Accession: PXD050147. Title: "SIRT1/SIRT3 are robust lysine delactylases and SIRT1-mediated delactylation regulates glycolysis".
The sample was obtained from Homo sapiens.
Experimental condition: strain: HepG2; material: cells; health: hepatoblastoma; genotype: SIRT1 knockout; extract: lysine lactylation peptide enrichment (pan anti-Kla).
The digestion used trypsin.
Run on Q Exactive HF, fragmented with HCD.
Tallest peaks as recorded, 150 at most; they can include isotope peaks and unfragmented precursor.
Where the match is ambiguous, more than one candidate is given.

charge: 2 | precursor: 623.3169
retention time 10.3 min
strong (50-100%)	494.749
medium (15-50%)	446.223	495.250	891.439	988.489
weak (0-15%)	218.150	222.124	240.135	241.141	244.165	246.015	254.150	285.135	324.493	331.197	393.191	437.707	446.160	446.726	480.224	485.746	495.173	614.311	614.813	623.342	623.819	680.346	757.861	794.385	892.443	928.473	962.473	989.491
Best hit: EKPPNK(+72.02)SSMR
Estimated confidence: 0.75
Other contenders: none found
Precursor neutral mass: 1244.619 Da
Annotated peaks:
ion	m/z
y8++	494.749
y8++ 13C	495.250
y8	988.489
y7	891.439
y7++	446.223
b2-H2O	240.135
y8 13C	989.491
y7 13C	892.443
y7++ 13C	446.726
p-H2O++	614.311
y4	480.224
y6	794.385
p-H2O++ 13C	614.813
y7-NH3++	437.707
y5	680.346
y3	393.191
y8-H2O++	485.746